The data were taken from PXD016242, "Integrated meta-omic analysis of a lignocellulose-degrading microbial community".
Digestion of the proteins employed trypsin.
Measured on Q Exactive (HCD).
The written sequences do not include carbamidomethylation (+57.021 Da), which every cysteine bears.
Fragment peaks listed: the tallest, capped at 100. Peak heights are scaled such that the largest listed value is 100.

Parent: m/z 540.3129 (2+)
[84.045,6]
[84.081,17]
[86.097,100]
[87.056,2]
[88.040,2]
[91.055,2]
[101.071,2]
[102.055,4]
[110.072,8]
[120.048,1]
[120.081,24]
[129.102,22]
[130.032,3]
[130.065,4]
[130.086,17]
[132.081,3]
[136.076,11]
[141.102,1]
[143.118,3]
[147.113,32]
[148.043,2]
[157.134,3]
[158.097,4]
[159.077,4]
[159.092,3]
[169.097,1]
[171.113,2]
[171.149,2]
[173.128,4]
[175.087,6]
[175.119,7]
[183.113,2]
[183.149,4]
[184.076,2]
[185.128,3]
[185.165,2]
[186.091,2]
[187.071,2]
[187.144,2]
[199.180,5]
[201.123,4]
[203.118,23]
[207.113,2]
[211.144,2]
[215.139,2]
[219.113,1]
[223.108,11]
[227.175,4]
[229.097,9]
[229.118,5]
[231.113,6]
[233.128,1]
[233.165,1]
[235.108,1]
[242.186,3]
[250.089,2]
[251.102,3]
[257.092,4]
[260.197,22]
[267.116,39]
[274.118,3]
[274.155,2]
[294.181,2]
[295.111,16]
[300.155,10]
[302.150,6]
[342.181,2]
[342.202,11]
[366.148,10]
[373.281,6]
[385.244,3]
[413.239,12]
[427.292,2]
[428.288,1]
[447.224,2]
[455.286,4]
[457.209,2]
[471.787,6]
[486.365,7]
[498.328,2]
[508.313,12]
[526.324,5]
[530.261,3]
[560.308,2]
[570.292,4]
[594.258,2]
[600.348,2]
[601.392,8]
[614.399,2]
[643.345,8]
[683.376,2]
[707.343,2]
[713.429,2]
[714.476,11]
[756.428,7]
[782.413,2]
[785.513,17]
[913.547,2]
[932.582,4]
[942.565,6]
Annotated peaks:
147.113 y1
260.197 y2
373.281 y3
486.365 y4
601.392 y5
714.476 y6
785.513 y7
932.582 y8
295.111 b2
366.148 b3
594.258 b5
707.343 b6
129.102 y1-18
130.086 y1-17
242.186 y2-18
231.113 b2-64
302.150 b3-64
530.261 b5-64
643.345 b6-64
756.428 b7-64
120.048 a1
267.116 a2
508.313 p-64(2+)
157.134 int AL-28
185.128 int AL
199.180 int LI-28
201.123 int LD-28
219.113 int FA
227.175 int LI
229.118 int LD
300.155 int ALD
342.202 int LDL
413.239 int ALDL
447.224 int FALD
455.286 int LDLI
84.081 imm(K-17)
86.097 imm(L/I)
88.040 imm(D)
120.081 imm(F)
Interpretation: M[Oxidation]FALDLIIK
Match probability: 99%
Chemical formula: C51H86N10O13S; Calculated mass: 1078.6097 Da; Bonds covered: 8 of 8; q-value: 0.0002; Species: Thermoclostridium stercorarium; Measured neutral mass: 1078.611 Da; Order not shown by the fragments: none